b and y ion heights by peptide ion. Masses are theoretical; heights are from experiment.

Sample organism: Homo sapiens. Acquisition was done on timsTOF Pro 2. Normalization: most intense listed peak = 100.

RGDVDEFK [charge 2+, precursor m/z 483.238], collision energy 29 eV
294.181 <15> y2, 329.157 <71> b3, 423.224 <11> y3, 428.225 <55> b4, 538.251 <11> y4,
543.252 <100> b5, 637.319 <5> y5, 672.295 <46> b6, 752.346 <5> y6, 809.368 <11> y7,
819.363 <26> b7

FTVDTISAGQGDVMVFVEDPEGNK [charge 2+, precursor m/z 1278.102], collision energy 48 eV
318.177 <100> y3, 463.219 <19> b4, 544.273 <83> y5, 564.266 <40> b5, 659.299 <47> y6,
677.350 <22> b6, 788.342 <50> y7, 887.411 <59> y8, 1034.479 <43> y9, 1133.547 <50> y10,
1192.548 <19> b12

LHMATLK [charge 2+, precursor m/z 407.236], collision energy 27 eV
251.150 <100> b2, 260.197 <52> y2, 361.245 <100> y3, 382.191 <58> b3, 432.282 <61> y4,
453.228 <43> b4, 554.276 <21> b5, 563.322 <93> y5, 667.360 <29> b6, 700.381 <27> y6

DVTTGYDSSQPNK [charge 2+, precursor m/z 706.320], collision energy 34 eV
215.103 <25> b2, 261.156 <66> y2, 316.150 <48> b3, 358.208 <100> y3, 417.198 <12> b4,
573.299 <48> y5, 637.283 <25> b6, 660.331 <11> y6, 752.310 <22> b7, 775.358 <42> y7,
938.421 <22> y8, 995.443 <46> y9, 1096.491 <23> y10, 1197.538 <23> y11

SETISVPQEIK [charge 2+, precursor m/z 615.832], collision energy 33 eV
217.082 <24> b2, 260.197 <28> y2, 318.130 <29> b3, 389.239 <25> y3, 431.214 <24> b4,
517.298 <11> y4, 518.246 <18> b5, 614.351 <100> y5, 713.419 <11> y6, 800.451 <86> y7,
913.535 <28> y8, 1014.583 <22> y9

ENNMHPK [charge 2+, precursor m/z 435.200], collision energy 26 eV
244.093 <100> b2, 244.166 <67> y2, 358.136 <38> b3, 381.224 <84> y3, 489.176 <12> b4,
512.265 <49> y4, 626.235 <52> b5, 626.308 <95> y5, 723.288 <36> b6, 740.351 <63> y6

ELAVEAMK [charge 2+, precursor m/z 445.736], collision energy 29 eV
243.134 <30> b2, 278.153 <7> y2, 349.190 <42> y3, 413.239 <47> b4, 478.233 <38> y4,
577.301 <28> y5, 648.339 <100> y6, 761.423 <16> y7

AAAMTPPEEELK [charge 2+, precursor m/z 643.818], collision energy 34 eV
214.119 <17> b3, 260.197 <58> y2, 345.159 <36> b4, 446.207 <58> b5, 543.260 <62> b6,
647.325 <34> y5, 744.377 <76> y6, 769.355 <47> b8, 841.430 <100> y7, 942.478 <83> y8,
1073.518 <34> y9

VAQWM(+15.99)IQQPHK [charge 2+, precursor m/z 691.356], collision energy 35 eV
284.172 <32> y2, 299.171 <52> b3, 381.224 <26> y3, 509.283 <47> y4, 632.286 <27> b5,
637.342 <43> y5, 745.370 <27> b6, 750.426 <100> y6, 897.461 <32> y7, 1001.487 <52> b8,
1083.540 <25> y8, 1211.599 <52> y9, 1282.636 <38> y10

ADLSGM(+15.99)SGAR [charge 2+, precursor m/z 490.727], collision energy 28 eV
300.155 <25> b3, 303.178 <22> y3, 387.187 <28> b4, 390.210 <31> y4, 537.245 <27> y5,
591.244 <22> b6, 594.266 <50> y6, 681.298 <100> y7, 794.383 <79> y8

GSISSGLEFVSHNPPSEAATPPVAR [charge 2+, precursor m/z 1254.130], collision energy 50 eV
442.277 <100> y4, 539.330 <55> y5, 602.314 <25> b7, 640.378 <27> y6, 731.357 <27> b8,
782.452 <27> y8, 1095.579 <80> y11, 1192.632 <25> y12, 1315.628 <27> b13

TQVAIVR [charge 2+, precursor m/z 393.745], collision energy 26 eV
230.114 <13> b2, 274.187 <8> y2, 329.182 <9> b3, 387.271 <13> y3, 458.309 <42> y4,
557.377 <100> y5, 612.372 <6> b6, 685.436 <11> y6